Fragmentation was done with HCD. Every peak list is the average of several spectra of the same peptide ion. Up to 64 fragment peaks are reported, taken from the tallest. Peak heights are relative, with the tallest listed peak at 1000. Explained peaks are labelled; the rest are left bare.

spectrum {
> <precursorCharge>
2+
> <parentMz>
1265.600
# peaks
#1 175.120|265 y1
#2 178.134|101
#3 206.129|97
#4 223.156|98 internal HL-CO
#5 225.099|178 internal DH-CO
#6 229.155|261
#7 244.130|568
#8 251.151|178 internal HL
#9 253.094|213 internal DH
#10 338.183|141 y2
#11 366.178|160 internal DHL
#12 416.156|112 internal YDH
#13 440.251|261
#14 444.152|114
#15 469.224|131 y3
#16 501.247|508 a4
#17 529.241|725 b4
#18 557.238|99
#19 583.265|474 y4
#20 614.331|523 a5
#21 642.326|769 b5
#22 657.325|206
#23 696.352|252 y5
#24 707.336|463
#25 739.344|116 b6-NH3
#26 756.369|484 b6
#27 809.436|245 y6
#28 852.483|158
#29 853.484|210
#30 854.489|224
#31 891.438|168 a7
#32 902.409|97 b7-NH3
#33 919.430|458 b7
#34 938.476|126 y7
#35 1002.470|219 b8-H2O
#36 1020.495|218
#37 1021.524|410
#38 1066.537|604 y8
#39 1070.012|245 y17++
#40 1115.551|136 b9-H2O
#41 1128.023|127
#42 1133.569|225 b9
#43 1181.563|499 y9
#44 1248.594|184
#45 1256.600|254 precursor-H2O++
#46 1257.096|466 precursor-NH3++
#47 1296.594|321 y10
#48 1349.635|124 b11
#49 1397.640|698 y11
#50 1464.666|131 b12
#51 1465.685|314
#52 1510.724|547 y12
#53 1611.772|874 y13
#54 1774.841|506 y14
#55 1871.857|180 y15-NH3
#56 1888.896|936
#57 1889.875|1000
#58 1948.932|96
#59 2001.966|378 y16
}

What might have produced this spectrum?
{"LYDHLNYTLTDDQELINMYR": "almost certain"}